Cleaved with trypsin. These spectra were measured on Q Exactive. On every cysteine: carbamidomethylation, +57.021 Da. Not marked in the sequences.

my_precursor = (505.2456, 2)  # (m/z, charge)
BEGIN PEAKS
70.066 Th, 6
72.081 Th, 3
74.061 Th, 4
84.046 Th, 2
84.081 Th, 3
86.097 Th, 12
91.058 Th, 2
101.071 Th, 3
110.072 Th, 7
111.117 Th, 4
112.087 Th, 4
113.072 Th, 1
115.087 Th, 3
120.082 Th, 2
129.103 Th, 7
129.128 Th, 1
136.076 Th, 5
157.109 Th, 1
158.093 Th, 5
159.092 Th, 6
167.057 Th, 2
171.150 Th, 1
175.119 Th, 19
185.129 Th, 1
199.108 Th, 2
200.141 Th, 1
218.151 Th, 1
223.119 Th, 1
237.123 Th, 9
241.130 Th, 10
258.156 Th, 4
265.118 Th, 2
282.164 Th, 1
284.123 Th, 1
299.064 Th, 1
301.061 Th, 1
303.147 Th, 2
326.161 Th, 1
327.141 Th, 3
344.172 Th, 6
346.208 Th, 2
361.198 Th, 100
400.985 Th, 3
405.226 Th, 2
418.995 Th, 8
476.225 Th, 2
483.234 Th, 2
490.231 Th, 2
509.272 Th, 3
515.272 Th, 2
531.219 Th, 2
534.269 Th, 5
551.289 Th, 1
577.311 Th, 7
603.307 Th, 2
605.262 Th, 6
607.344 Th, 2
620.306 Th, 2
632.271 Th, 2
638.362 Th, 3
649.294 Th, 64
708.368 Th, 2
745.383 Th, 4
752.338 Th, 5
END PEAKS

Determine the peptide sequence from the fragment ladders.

The uncharged mass of the precursor at m/z 505.2456 (2+) is 1008.477 Da.

y ladder, read from the C-terminal end, beginning with water plus a proton (19.018):
y1 175.119: +156.101 = R
y2 361.198: +186.079 = W
y3 476.225: +115.027 = D
y4 605.262: +129.037 = E
y5 752.338: +147.076 = F
MH+ - last y ion: 257.15 = a gap that fits E + K, or R + T (order open)

b-ion series, N-terminus onward, starting at 1.007 (a proton):
b2 258.156: +257.149 = a gap that fits E + K, or R + T (order open)
b3 405.226: +147.070 = F
b4 534.269: +129.043 = E
b5 649.294: +115.025 = D
Delta (MH+ - H2O - last b): 342.18 = a gap that fits R + W (order open)

These steps get as far as <257.149>FEDWR, leaving the gaps open.

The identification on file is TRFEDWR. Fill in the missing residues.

257.149 = TR (calculated 257.149)
Total: 1008.478 Da calculated, 1008.477 Da from the precursor.

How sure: firm, 99%
Assignments:
74.061: a1
84.046: E-H2O immonium
112.087: R-NH3 immonium
120.082: F immonium
157.109: y1-H2O
158.093: y1-NH3
159.092: W immonium
175.119: y1
241.130: b2-NH3
258.156: b2
344.172: y2-NH3
361.198: y2
405.226: b3
476.225: y3
534.269: b4
605.262: y4
632.271: b5-NH3
649.294: b5
752.338: y5